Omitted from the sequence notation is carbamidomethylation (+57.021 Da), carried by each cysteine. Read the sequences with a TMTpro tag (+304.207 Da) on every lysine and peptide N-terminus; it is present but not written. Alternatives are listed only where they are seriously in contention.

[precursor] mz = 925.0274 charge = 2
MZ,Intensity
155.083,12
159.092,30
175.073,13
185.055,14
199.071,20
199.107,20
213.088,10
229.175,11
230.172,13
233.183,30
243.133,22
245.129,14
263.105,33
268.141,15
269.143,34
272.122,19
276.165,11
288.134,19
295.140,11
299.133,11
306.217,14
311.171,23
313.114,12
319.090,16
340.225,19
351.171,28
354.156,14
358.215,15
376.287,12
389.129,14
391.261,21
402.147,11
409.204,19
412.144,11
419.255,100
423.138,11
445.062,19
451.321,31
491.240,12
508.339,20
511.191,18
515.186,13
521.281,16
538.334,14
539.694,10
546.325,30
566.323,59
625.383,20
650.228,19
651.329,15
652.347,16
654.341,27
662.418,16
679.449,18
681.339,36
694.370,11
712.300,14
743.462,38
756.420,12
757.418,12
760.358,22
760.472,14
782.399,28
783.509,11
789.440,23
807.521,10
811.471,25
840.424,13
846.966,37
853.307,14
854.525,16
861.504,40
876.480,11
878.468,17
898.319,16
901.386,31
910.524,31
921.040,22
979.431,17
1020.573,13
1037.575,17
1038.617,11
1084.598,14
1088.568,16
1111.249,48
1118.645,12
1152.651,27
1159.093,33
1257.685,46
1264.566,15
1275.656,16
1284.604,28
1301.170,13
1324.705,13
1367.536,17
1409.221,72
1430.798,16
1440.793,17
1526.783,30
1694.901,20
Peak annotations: y(1) +K at 451.321 | y(3) +SS at 625.383 | y(4) +W at 811.471 | y(5) +V at 910.524 | y(9) at 1430.798 | b(1) +N at 419.255 | b(2) +F at 566.323 | b(6)-H2O at 1020.573 | a(1) at 391.261 | a(2) at 538.334 | immonium W at 159.092
Proposed peptide: NFPIYVWSSK (prob. 0.99)
PTMs: only the fixed ones
Cleavages seen: 6 of 9
Protein's organism: Homo sapiens
Neutral mass: 1848.040 Da
Residues the ladder does not order: P3-Y5

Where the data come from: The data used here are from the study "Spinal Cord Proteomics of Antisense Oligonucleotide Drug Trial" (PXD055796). The sample material stems from Homo sapiens. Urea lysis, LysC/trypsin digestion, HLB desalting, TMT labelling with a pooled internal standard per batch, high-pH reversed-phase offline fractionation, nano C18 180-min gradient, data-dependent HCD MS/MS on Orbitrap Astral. The protease here was trypsin. The spectra come from Orbitrap Astral, and fragmentation was by HCD.